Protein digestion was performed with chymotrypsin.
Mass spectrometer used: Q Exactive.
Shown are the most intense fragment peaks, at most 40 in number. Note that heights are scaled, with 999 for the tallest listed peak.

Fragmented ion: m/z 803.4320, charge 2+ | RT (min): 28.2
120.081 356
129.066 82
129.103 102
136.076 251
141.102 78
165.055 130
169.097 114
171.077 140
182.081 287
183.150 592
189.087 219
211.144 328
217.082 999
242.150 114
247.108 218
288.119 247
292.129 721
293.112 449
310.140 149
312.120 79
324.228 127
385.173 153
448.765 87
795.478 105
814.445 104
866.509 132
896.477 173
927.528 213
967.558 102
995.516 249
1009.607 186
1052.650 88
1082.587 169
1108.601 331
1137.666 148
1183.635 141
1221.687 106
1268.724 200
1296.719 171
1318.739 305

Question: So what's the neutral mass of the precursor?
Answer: With 1.00728 as the proton mass, (m/z − 1.00728) × 2 = 1604.849 Da.

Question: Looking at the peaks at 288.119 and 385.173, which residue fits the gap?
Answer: The step is 97.054; proline (P) has residue mass 97.053 and matches it.

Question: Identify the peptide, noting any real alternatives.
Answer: TDAPILVRTDTLQY (confidence 99%)

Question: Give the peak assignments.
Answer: 217.082 is b2, 292.129 is y2-H2O, 183.150 is internal-PI-CO, 293.112 is y2-NH3, 1108.601 is y9, 211.144 is internal-PI, 1318.739 is y11, 182.081 is y1, 136.076 is immonium Y, 995.516 is y8, 288.119 is b3, 189.087 is a2, 1268.724 is a12, 1296.719 is b12, 1082.587 is b10, 385.173 is b4, 310.140 is y2, 1183.635 is b11, 866.509 is b8, 324.228 is internal-PIL, 169.097 is internal-AP, 242.150 is internal-LQ, 1221.687 is y10, 967.558 is b9, 141.102 is internal-AP-CO